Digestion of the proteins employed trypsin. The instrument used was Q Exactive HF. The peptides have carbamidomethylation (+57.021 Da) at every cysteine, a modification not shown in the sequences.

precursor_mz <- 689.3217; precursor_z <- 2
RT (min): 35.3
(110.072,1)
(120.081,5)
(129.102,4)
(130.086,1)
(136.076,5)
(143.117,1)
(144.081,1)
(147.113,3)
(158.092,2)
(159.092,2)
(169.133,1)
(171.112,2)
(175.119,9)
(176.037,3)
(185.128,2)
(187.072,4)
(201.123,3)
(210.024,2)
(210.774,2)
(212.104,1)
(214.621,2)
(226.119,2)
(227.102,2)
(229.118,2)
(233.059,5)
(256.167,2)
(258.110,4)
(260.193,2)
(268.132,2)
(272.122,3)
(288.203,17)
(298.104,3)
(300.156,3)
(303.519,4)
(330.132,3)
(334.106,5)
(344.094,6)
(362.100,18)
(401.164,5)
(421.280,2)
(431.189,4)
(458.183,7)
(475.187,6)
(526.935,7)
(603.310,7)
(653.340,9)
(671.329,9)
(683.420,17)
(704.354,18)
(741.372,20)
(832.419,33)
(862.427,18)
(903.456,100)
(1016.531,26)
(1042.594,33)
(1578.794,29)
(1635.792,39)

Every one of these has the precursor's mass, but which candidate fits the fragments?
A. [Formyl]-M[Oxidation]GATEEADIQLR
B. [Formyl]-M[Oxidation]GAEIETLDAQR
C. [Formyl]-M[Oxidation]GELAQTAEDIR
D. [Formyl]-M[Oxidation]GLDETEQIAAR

C, [Formyl]-M[Oxidation]GELAQTAEDIR. b and y ions matched: 4 for A, 4 for B, 11 for C and 3 for D.

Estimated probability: 0.90
Labelled peaks: 158.092 y1-NH3+; 175.119 y1+; 176.037 b1+; 185.128 LA internal; 187.072 GE internal; 201.123 DI-CO internal; 229.118 DI internal; 233.059 b2+; 288.203 y2+; 298.104 b3-CH4SO+; 300.156 GEL internal; 334.106 a3+; 344.094 b3-H2O+; 362.100 b3+; 475.187 b4+; 603.310 y5+; 704.354 y6+; 832.419 y7+; 903.456 y8+; 1016.531 y9+